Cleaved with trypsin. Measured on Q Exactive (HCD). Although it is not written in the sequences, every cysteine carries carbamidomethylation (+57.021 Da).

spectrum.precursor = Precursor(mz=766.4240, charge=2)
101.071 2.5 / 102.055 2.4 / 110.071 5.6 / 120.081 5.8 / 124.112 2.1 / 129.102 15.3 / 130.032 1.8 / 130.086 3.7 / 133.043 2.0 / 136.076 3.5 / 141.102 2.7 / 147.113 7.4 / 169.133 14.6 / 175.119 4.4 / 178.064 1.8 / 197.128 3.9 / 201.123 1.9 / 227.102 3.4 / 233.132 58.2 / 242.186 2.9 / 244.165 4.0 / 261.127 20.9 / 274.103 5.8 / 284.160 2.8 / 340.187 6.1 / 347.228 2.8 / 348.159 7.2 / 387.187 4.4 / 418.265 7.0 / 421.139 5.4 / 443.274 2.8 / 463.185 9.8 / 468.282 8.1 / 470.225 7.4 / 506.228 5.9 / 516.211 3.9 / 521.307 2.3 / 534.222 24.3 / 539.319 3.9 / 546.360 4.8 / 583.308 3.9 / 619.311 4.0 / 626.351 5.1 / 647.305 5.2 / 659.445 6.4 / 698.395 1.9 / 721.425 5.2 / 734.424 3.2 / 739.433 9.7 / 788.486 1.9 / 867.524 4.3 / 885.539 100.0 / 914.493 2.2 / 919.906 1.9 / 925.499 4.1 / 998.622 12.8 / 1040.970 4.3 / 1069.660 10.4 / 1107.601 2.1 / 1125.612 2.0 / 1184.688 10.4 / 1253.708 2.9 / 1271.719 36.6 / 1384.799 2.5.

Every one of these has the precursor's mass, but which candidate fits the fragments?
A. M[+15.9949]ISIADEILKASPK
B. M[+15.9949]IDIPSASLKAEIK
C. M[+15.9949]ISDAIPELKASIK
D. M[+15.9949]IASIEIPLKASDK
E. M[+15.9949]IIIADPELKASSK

C, M[+15.9949]ISDAIPELKASIK.

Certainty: 0.99
Labelled peaks: 102.06 [immonium E] | 129.10 [y1-H2O] | 130.09 [y1-NH3] | 147.11 [y1] | 197.13 [b2-CH4SO] | 201.12 [int(IS)] | 227.10 [int(PE)] | 233.13 [a2] | 242.19 [y2-H2O] | 261.13 [b2] | 274.10 [int(SDA)] | 284.16 [b3-CH4SO] | 340.19 [int(IPE)] | 347.23 [y3] | 348.16 [b3] | 387.19 [int(ISDA)] | 418.27 [y4] | 443.27 [y8++] | 463.19 [b4] | 468.28 [int(PELK)] | 470.23 [b5-CH4SO] | 506.23 [a5] | 516.21 [b5-H2O] | 534.22 [b5] | 539.32 [int(PELKA)] | 546.36 [y5] | 583.31 [b6-CH4SO] | 619.31 [a6] | 626.35 [int(PELKAS)] | 647.31 [b6] | 659.45 [y6] | 734.42 [p-CH4SO++] | 788.49 [y7] | 867.52 [y8-H2O] | 885.54 [y8] | 998.62 [y9] | 1069.66 [y10] | 1184.69 [y11] | 1253.71 [y12-H2O] | 1271.72 [y12] | 1384.80 [y13]